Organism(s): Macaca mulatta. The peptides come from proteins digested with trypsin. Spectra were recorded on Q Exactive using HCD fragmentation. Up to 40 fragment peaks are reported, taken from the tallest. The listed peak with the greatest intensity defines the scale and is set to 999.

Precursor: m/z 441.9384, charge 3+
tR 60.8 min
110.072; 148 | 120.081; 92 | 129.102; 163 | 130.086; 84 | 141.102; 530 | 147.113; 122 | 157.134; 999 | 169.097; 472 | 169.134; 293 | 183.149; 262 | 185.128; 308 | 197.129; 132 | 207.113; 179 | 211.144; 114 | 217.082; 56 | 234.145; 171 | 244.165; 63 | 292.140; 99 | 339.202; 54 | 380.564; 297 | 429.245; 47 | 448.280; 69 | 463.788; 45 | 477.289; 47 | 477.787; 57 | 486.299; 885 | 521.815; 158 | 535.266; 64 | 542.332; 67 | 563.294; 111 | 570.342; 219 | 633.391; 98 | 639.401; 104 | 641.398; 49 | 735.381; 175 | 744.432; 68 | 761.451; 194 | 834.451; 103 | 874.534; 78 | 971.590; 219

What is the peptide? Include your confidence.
{"ALPAPIQK(+57.02)TISK": "strong, 90%"}

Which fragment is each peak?
m/z 129.10: y1-H2O
m/z 130.09: y1-NH3
m/z 141.10: internal PA-CO
m/z 147.11: y1
m/z 157.13: a2
m/z 169.10: internal PA
m/z 183.15: internal LP-CO
m/z 185.13: b2
m/z 211.14: internal LP
m/z 234.15: y2
m/z 339.20: internal PIQ
m/z 380.56: y10+++
m/z 448.28: y4
m/z 477.29: y8-H2O++
m/z 477.79: y8-NH3++
m/z 486.30: y8++
m/z 521.82: y9++
m/z 570.34: y10++
m/z 633.39: y5
m/z 744.43: y6-NH3
m/z 761.45: y6
m/z 874.53: y7
m/z 971.59: y8